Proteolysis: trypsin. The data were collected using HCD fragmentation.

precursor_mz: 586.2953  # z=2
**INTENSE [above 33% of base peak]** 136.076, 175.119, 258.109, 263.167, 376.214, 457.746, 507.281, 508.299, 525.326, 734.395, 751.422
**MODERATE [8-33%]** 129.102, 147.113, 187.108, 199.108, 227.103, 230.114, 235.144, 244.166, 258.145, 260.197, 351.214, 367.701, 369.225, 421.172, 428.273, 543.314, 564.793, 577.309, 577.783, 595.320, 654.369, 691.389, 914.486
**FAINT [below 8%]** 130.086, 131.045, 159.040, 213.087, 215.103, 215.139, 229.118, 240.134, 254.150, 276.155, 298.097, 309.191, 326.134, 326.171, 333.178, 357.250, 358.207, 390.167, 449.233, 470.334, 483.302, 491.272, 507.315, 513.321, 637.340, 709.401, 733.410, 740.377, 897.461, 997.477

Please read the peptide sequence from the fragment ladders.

The precursor, m/z 586.2953 with charge state 2+, has neutral mass 1170.576 Da.

Stepping through the y ions from the C-terminus, beginning from water plus a proton (19.018):
y1 175.119: +156.101 = R
y3 428.273: +253.154 = tentatively P + R, order unknown
y4 525.326: +97.053 = P
y5 654.369: +129.043 = E
y6 751.422: +97.053 = P
y7 914.486: +163.064 = Y
Step from the final y ion to the whole peptide (MH+): 257.10 = tentatively A + W, or C(+57.02) + P, or E + Q, order unknown

Beginning at a proton (1.007), read the b ions from the N-terminus:
b1 159.040: +158.033 = D with the terminal +43.01
b2 258.109: +99.069 = V
b3 421.172: +163.063 = Y
b(n) 997.477: +576.305 = an unresolved gap
From the end of the b ladder to the whole peptide (MH+, less water): 156.10 = R

Reading, N- to C-terminus: [+43.0058]-DVYPEP[253.154 Da]R (unresolved stretches are given as masses).

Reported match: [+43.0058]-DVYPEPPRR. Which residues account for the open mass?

PR weighs 253.154, for the gap of 253.154.
Peptide mass: 1170.578 Da (calculated).

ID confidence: 99%
Peak labels: [(263.167, "y(4)++"), (136.076, "Imm-Y"), (751.422, "y(6)"), (376.214, "y(6)++"), (525.326, "y(4)"), (258.109, "b(2)"), (175.119, "y(1)"), (734.395, "y(6)-NH3"), (507.281, "y(8)++"), (508.299, "y(4)-NH3"), (457.746, "y(7)++"), (577.783, "parent-NH3++"), (227.103, "internal PE"), (577.309, "internal PEPPR"), (367.701, "y(6)-NH3++"), (199.108, "internal PE-CO"), (351.214, "internal PPR"), (230.114, "a(2)"), (421.172, "b(3)"), (654.369, "y(5)"), (914.486, "y(7)"), (428.273, "y(3)"), (390.167, "internal YPE"), (159.040, "b(1)"), (897.461, "y(7)-NH3"), (637.340, "y(5)-NH3"), (507.315, "y(4)-H2O"), (449.233, "y(7)-NH3++"), (997.477, "b(8)"), (733.410, "y(6)-H2O"), (131.045, "a(1)")]